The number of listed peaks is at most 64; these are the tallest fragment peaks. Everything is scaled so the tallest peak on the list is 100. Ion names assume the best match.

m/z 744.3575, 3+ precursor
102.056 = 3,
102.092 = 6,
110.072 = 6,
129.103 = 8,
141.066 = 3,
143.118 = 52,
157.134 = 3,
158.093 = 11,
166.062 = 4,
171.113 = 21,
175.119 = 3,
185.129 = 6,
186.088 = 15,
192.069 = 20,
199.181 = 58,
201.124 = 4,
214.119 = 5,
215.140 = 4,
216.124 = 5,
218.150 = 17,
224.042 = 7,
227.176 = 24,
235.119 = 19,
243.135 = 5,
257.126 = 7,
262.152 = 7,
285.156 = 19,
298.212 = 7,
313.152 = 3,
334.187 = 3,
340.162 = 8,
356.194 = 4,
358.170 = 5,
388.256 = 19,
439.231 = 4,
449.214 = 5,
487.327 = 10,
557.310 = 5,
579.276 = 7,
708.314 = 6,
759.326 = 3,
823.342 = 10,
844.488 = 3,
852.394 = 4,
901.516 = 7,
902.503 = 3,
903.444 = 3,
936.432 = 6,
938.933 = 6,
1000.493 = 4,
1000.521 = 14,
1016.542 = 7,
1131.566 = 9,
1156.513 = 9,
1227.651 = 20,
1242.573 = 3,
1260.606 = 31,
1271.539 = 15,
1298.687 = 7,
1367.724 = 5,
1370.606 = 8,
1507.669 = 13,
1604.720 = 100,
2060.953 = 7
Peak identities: {"y1": 175.119, "y2": 262.152, "y5": 579.276, "y6": 708.314, "y7": 823.342, "y8": 936.432, "y10": 1156.513, "y11": 1271.539, "y12": 1370.606, "y13": 1507.669, "y14": 1604.720, "y15²⁺": 852.394, "y19": 2060.953, "b2": 171.113, "b3": 285.156, "b4": 356.194, "y1-NH3": 158.093, "a2": 143.118, "internal NA": 186.088, "internal TV": 201.124, "internal VN": 214.119, "internal PH": 235.119, "internal NAA": 257.126, "internal VPH": 334.187, "internal NAAT": 358.170, "internal PHVD": 449.214, "imm E": 102.056, "imm H": 110.072}
Top hit: AVNAATVPHVDGYIDESTESR
Reliability: secure, 99%
Not ruled out: -
PTMs: none
Precursor error: +0.2 ppm
Bonds covered: 15 of 20
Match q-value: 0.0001
From protein: Putative mannose-6-phosphate isomerase YvyI (yvyI, P39841)
Position in protein: 214-234
Protein's organism: Bacillus subtilis
Neutral mass: 2230.051 Da

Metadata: Species sampled: Bacillus subtilis subsp. subtilis str. 168. Sample conditions: strain: 168. Digested with trypsin. What were the spectra measured on? Q Exactive.